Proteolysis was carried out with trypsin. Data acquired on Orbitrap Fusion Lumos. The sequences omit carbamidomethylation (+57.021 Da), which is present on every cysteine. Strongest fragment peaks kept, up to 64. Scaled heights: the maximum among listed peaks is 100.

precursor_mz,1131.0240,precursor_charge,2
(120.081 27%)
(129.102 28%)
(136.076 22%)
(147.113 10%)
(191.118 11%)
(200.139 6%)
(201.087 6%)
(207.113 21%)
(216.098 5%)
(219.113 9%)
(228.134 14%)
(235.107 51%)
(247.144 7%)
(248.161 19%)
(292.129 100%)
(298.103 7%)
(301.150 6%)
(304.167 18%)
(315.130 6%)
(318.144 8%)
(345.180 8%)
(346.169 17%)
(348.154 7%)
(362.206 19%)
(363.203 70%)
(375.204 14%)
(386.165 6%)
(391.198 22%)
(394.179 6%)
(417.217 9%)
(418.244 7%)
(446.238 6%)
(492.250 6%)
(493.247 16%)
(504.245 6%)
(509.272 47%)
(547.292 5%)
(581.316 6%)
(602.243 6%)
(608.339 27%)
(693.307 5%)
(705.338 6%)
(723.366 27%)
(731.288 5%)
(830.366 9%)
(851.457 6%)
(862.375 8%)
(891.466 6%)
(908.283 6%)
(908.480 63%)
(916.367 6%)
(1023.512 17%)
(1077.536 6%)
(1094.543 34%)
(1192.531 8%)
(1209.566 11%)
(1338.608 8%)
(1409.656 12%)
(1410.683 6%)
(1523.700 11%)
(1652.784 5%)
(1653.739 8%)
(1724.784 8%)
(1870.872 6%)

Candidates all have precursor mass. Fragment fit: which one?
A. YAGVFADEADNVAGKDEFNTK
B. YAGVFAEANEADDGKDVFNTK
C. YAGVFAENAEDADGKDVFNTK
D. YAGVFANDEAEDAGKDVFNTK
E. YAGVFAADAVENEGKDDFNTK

C: YAGVFAENAEDADGKDVFNTK. Matching b and y ions: 8 for A, 16 for B, 18 for C, 13 for D and 8 for E.

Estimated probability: 0.99
Peaks accounted for: 147.113: y1 | 248.161: y2 | 362.206: y3 | 509.272: y4 | 608.339: y5 | 723.366: y6 | 851.457: y7 | 908.480: y8 | 1023.512: y9 | 1094.543: y10 | 1209.566: y11 | 1338.608: y12 | 1409.656: y13 | 705.338: y13^2 | 1523.700: y14 | 235.107: b2 | 292.129: b3 | 391.198: b4 | 129.102: y1-H2O | 345.180: y3-NH3 | 492.250: y4-NH3 | 891.466: y8-NH3 | 1077.536: y10-NH3 | 1192.531: y11-NH3 | 207.113: a2 | 363.203: a4 | 191.118: internal-FA-CO | 201.087: internal-AE | 216.098: internal-NT | 219.113: internal-FA | 228.134: internal-AGV | 247.144: internal-VF | 301.150: internal-DGK | 304.167: internal-GVF | 315.130: internal-AEN | 348.154: internal-FAE | 375.204: internal-AGVF | 386.165: internal-AENA | 120.081: imm. F | 136.076: imm. Y